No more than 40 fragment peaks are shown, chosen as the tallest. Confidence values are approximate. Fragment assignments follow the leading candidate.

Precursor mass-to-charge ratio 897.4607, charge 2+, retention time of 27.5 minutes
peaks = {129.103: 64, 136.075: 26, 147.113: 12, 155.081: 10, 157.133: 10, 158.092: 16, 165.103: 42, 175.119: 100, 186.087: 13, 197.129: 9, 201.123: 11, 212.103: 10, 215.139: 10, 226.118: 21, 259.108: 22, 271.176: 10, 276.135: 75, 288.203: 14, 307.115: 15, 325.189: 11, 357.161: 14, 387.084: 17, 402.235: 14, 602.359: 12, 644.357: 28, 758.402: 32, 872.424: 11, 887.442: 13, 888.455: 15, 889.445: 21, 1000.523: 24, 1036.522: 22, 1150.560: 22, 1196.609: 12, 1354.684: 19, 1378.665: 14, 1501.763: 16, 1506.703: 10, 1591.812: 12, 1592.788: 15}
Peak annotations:
ion	m/z
y1	175.119
b2	276.135
y6	758.402
y5	644.357
y8	1000.523
b2-NH3	259.108
b9	1036.522
b10	1150.560
y12-NH3	1354.684
y1-NH3	158.092
y13-NH3	1501.763
precursor-H2O^2+	888.455
internal-PMQ	357.161
y2	288.203
b12	1378.665
y7	887.442
y10-NH3	1196.609
y2-NH3	271.176
internal-NP	212.103
b13	1506.703
Suggested sequence: FQFGTGRLENPMQIR
Match confidence: 99%
Next best: nothing close
PTMs: none
Monoisotopic mass: 1792.9043 Da
Backbone bonds with an ion: 8 of 14
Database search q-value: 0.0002
From protein: Large ribosomal subunit protein uL29 (rpmC, A0A0K2GAK8)
Residues: 32-46
Organism: Nitrospira moscoviensis
Precursor neutral mass: 1792.907 Da
Order not fixed by the main ion series: F1-Q2, F3-R7, P11-M12

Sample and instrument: Taxon: Nitrospira moscoviensis. Experimental condition: strain: M-1; genome: NZ_CP011801.1; material: cells; medium: NOB mineral salts medium with nitrite; setting: membrane bioreactor, steady state; extract: membrane protein fraction (DDM solubilised). The proteins were cleaved with trypsin. The instrument used was Q Exactive.